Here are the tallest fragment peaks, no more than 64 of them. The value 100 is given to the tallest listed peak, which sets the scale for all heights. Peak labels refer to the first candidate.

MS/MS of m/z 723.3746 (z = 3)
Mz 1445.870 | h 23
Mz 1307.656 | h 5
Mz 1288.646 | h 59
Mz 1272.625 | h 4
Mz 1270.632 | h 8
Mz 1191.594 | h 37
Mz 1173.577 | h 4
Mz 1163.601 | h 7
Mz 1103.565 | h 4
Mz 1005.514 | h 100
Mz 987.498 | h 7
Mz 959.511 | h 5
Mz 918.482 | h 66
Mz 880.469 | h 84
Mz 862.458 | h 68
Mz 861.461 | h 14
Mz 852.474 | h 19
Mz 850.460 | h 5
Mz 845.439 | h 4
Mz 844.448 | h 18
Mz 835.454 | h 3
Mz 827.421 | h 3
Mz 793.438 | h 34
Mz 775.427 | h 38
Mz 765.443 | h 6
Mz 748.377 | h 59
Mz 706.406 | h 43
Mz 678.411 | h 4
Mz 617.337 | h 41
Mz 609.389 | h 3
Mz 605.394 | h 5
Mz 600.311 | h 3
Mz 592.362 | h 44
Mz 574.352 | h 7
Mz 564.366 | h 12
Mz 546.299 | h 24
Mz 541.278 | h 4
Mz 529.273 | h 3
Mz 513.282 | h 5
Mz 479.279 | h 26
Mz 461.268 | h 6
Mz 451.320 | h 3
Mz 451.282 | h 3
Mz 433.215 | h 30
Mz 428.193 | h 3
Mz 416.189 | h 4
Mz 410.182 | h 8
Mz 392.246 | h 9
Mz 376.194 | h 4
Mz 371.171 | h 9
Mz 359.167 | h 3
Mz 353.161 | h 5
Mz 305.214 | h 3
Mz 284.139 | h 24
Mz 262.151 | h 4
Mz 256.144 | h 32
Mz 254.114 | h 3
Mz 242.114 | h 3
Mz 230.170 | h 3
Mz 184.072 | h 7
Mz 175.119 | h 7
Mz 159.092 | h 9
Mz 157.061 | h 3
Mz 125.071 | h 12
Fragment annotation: 175.119 y1 +R | 262.151 y2 +S | 376.194 y3 +N | 433.215 y4 +G | 546.299 y5 +L | 617.337 y6 +A | 748.377 y7 +M | 861.461 y8 +L | 918.482 y9 +G | 1005.514 y10 +S | 1191.594 y11 +W | 1288.646 y12 +P | 392.246 b1 +(+304.21)-S | 479.279 b2 +S | 592.362 b3 +L | 706.406 b4 +N | 793.438 b5 +S | 880.469 b6 +S | 1163.601 b8 +PW | 1307.656 b10 +SG | 359.167 y3-NH3 | 416.189 y4-NH3 | 529.273 y5-NH3 | 600.311 y6-NH3 | 987.498 y10-H2O | 1173.577 y11-H2O | 1270.632 y12-H2O | 461.268 b2-H2O | 574.352 b3-H2O | 775.427 b5-H2O | 862.458 b6-H2O | 959.511 b7-H2O | 451.282 a2 | 564.366 a3 | 678.411 a4 | 765.443 a5 | 852.474 a6 | 256.144 int PW-CO | 284.139 int PW | 353.161 int SPW-H2O | 371.171 int SPW | 428.193 int PWSG | 541.278 int PWSGL | 159.092 Imm-W | 305.214 whole tag
Candidate: (+304.21)-SSLNSSPWSGLMALGNSR (0.99)
Modified residues: a TMTpro tag on the N-terminus; Elemental formula: C86[13C]7H151N25[15N]2O30S; Monoisotopic mass: 2167.1016 Da; Mass error: +0.2 ppm; Matched intensity: 89%; Neutral mass: 2167.102 Da

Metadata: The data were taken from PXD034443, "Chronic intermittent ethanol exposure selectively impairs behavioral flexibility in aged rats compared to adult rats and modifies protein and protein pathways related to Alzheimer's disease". Sample organism: Rattus norvegicus. Sample details: material: hippocampus; time: aged (70 weeks old at start); tmt mix: ethanol gavage and water gavage rats; fraction: 5. The digest was prepared with trypsin. The instrument used was Q Exactive HF.